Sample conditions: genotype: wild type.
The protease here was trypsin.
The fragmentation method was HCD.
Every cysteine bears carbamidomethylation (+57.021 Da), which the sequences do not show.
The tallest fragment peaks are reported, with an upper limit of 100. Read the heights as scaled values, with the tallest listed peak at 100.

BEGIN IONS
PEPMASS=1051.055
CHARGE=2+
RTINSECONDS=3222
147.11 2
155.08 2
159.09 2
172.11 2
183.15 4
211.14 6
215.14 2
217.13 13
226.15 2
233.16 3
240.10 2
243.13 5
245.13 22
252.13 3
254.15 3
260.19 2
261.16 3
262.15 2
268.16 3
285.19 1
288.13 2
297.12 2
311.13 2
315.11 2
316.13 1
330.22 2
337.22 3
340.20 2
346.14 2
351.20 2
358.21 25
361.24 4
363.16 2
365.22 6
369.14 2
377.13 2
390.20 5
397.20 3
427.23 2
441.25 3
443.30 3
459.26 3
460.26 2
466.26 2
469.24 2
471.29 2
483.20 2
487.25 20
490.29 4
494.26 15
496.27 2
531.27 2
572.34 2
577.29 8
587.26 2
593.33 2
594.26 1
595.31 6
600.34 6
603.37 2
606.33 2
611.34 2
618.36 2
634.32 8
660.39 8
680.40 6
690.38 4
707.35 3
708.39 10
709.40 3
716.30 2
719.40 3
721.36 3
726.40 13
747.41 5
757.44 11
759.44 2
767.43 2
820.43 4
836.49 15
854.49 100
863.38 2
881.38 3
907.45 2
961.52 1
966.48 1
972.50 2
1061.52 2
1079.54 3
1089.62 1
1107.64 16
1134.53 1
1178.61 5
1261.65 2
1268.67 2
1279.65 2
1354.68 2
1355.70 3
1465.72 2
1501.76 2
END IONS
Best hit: IPFLEFSCPGVPPGLETLK
Confidence in the match: very high
Mods: only the fixed ones; Chemical formula: C99H153N21O27S; Share of listed intensity explained: 70%; Backbone bonds with an ion: 14 of 18; Measured neutral mass: 2100.095 Da; Order not shown by the fragments: I1-P2, S7-C8, P9-V11
Peak annotations:
y1	147.11
int. PG	155.08
a2	183.15
b2	211.14
int. TL	215.14
int. PF-CO	217.13
int. FL-CO	233.16
int. LE	243.13
int. PF	245.13
int. PPG	252.13
int. PGV	254.15
y2	260.19
int. FL	261.16
int. PGL	268.16
int. CPG	315.11
a3	330.22
b3-H2O	340.20
int. PGVP	351.20
b3	358.21
y3	361.24
int. FLE	390.20
int. PGLE	397.20
a4	443.30
b4	471.29
int. PFLE	487.25
y4	490.29
int. PPGLE	494.26
a5	572.34
int. PPGLET	595.31
b5	600.34
y5	603.37
int. PGLETL	611.34
int. PFLEF	634.32
y6	660.39
a6	719.40
int. PFLEFS	721.36
b6	747.41
y7	757.44
y8-H2O	836.49
y8	854.49
y11-H2O	1089.62
y11	1107.64
y13	1354.68
y14	1501.76